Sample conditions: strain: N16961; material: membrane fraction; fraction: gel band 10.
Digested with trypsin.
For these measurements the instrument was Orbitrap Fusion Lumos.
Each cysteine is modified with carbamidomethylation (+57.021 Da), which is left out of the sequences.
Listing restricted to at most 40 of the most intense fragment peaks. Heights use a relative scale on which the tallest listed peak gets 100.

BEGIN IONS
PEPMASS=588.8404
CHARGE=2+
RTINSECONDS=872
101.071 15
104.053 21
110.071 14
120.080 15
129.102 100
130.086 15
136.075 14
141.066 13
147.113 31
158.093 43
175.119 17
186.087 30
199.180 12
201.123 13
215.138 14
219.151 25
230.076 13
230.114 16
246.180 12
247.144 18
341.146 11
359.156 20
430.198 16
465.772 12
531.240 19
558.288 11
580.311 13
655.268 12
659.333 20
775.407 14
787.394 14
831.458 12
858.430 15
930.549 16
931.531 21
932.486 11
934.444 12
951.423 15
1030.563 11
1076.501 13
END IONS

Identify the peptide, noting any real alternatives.
VFVASRDGVVK (confident)

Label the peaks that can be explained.
120.080 (imm F), 129.102 (y1-H2O+), 130.086 (y1-NH3+), 147.113 (y1+), 219.151 (a2+), 246.180 (y2+), 247.144 (b2+), 465.772 (y9++), 775.407 (b7+), 831.458 (y8+), 930.549 (y9+), 1030.563 (b10+)

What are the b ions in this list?
b2, b7 and b10.

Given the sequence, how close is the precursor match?
The theoretical value, m/z 588.8404, yields a relative error of 0.0 ppm.